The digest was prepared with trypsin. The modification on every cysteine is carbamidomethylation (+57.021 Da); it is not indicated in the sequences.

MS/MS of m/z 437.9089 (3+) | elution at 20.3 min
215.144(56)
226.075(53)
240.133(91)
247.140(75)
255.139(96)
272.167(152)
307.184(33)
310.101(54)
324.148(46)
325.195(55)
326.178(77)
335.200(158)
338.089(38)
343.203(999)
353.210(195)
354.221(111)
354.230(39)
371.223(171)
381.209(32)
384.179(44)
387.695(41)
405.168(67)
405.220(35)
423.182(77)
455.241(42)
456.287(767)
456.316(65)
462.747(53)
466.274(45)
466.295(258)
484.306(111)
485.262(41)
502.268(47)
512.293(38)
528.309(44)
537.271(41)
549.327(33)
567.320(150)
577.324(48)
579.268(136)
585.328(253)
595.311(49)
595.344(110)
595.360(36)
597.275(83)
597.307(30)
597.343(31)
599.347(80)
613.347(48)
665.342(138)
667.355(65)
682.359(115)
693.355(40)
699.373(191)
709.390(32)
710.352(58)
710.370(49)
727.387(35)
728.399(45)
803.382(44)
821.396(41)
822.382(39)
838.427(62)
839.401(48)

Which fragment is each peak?
y2 +PR at 272.17, y3 +A at 343.20, y4 +I at 456.29, y5 +E at 585.33, y6 +N at 699.37, b3 +EKL at 371.22, b4 +I at 484.31, b5 +E at 613.35, b6 +N at 727.39, b8^2 +EI at 485.26, y2-NH3 at 255.14, y3-H2O at 325.20, y3-NH3 at 326.18, y5-H2O at 567.32, b2-H2O at 240.13, b3-H2O at 353.21, b4-H2O at 466.30, b6-NH3 at 710.37, b7-H2O at 838.43, b7-NH3 at 839.40

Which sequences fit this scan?
EKLIENEIAPR
Posterior probability: 99%